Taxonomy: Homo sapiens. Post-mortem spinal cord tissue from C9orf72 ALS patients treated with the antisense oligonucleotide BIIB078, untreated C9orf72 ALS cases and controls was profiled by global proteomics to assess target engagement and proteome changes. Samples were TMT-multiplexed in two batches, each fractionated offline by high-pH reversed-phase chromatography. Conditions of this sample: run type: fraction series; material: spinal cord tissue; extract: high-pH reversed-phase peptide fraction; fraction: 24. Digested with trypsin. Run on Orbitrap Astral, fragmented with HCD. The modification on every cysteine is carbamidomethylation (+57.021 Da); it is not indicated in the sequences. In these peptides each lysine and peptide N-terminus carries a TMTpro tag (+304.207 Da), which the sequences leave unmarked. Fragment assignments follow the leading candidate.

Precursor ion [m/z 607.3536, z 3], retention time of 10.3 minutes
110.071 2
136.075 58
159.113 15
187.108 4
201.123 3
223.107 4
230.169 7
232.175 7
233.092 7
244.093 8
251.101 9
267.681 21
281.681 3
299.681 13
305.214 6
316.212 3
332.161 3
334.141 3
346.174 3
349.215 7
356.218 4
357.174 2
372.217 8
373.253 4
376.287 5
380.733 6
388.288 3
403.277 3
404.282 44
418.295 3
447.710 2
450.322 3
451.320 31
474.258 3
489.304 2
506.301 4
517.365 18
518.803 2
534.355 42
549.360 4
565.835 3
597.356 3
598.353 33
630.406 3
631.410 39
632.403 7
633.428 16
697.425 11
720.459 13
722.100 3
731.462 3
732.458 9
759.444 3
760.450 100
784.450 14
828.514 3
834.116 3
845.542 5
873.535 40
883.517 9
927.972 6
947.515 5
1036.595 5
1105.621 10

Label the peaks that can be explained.
451.320 = y1 +K, 598.353 = y2 +M(ox), 299.681 = y2++, 697.425 = y3 +V, 349.215 = y3++, 784.450 = y4 +S, 947.515 = y5 +Y, 474.258 = y5++, 404.282 = b1 +V, 517.365 = b2 +L, 631.410 = b3 +N, 760.450 = b4 +E, 873.535 = b5 +L, 1036.595 = b6 +Y, 534.355 = y2-CH4SO, 267.681 = y2-CH4SO++, 633.428 = y3-CH4SO, 720.459 = y4-CH4SO, 883.517 = y5-CH4SO, 1105.621 = b7-H2O, 376.287 = a1, 732.458 = a4, 845.542 = a5, 159.113 = internal SV-CO, 187.108 = internal SV, 223.107 = internal YS-CO, 233.092 = internal YS-H2O, 244.093 = internal NE, 251.101 = internal YS, 334.141 = internal SVM(ox), 357.174 = internal LNE, 136.075 = imm Y, 305.214 = tag ion

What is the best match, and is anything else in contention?
- VLNELYSVM(ox)K, high, 99%